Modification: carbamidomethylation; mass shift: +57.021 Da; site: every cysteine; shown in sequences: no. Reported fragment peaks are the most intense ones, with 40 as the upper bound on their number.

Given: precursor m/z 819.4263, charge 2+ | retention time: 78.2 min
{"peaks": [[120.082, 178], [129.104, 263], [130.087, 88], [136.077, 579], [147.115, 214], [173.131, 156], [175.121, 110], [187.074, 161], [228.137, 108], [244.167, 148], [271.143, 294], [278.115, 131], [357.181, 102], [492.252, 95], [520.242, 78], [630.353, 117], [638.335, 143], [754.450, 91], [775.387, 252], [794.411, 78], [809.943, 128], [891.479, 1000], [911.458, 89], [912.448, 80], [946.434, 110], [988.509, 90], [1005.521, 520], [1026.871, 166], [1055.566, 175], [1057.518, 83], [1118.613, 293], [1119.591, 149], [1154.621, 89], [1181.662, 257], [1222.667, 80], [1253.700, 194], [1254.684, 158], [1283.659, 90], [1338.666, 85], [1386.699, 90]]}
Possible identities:
  GELGYLNPGVFTQSR, almost certain, 99%
Modifications: none
Elemental formula: C73H112N20O23
Theoretical neutral mass: 1636.8209 Da
Mass error: +10.5 ppm
Intensity explained: 48%
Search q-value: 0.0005
Observed mass: 1636.838 Da
Residues whose order the peaks leave open: G1-E2, L3-G4, G9-V10, F11-S14
Fragment annotation: immonium F 120.082 | immonium Y 136.077 | y(1) 175.121 | b(2) 187.074 | internal-LN 228.137 | b(4) 357.181 | a(5) 492.252 | b(5) 520.242 | y(5) 638.335 | y(7) 794.411 | y(8) 891.479 | y(9)-NH3 988.509 | y(9) 1005.521 | y(10) 1118.613

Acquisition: Derived from Homo sapiens. Human proximal tubular HK-2 cells were exposed to sodium oxalate (with sodium selenite also studied) to investigate oxalate-induced injury and ferroptosis by label-free proteomics. These runs hold untreated HK-2 cells and sodium oxalate-treated cells, three replicates each. Sample details: strain: HK-2; material: cells. Digestion of the proteins employed trypsin. Acquisition details: instrument Q Exactive, fragmentation HCD.